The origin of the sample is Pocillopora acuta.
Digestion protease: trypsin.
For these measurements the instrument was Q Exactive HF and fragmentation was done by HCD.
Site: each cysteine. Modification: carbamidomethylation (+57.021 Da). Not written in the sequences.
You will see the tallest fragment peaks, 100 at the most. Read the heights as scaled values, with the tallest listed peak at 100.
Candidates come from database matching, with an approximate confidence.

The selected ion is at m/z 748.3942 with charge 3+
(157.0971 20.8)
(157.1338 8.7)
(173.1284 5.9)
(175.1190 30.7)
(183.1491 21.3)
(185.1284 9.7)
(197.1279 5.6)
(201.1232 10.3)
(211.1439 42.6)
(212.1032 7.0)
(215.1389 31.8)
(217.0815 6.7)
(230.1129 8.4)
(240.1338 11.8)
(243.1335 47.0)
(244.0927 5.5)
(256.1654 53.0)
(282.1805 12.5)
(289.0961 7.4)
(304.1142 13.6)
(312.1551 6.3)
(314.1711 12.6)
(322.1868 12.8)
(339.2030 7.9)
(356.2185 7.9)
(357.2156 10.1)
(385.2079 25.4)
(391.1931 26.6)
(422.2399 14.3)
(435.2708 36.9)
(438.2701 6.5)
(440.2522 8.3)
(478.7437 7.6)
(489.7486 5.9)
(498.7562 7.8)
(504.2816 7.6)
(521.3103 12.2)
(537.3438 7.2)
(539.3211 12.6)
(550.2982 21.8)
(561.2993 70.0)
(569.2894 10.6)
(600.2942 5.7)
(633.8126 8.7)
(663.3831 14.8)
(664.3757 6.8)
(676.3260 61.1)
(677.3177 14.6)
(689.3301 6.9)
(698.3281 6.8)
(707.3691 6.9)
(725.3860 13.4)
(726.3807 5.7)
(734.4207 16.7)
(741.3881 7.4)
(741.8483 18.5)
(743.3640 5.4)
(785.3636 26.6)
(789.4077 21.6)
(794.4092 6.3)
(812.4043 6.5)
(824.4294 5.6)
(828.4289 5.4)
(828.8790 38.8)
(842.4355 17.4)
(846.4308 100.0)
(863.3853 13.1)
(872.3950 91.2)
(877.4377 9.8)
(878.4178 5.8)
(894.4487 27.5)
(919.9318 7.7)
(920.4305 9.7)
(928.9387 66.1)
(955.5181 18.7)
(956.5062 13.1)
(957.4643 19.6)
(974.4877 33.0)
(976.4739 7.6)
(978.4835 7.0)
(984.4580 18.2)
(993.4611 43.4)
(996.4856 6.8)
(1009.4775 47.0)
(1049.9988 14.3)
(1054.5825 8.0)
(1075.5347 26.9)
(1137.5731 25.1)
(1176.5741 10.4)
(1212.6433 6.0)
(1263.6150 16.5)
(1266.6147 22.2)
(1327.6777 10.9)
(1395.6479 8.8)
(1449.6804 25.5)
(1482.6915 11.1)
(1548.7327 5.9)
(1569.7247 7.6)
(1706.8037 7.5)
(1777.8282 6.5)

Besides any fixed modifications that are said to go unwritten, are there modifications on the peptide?
No modification to report.

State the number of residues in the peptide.
Its length is 23 residues.

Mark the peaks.
175.12,y1+
391.19,y3+
504.28,y4+
561.30,y5+
676.33,y6+
789.41,y7+
846.43,y8+
974.49,y9+
1075.53,y10+
1176.57,y11+
1263.62,y12+
1449.68,y14+
1706.80,y17+
157.10,b2+
256.17,b3+
537.34,b6+
828.43,y8-H2O+
957.46,y9-NH3+
478.74,y9-H2O++
212.10,internal AGT-H2O
230.11,internal AGT
282.18,internal PLA
339.20,internal PLAG
440.25,internal PLAGT
539.32,internal PLAGTV

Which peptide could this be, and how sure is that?
GVVPLAGTVGESTTQGLDGLSER (confidence 90%)